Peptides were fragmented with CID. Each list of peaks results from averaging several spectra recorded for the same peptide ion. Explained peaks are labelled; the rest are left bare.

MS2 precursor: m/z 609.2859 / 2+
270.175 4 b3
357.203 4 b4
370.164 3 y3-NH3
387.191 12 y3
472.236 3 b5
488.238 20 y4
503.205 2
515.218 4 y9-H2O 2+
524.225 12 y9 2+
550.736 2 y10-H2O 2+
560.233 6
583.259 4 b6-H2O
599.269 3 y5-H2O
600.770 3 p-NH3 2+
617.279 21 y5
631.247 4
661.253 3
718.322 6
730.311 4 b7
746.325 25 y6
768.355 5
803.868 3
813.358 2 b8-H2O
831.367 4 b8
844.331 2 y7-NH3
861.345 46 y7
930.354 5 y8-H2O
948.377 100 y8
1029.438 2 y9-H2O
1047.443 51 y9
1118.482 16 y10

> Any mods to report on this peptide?
No, none.

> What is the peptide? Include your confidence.
VAVSDEETPDR (confidence 99%)

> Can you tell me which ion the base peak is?
The annotation at m/z 948.377 is y8, which stands for the last 8 residues (SDEETPDR), charge 1+.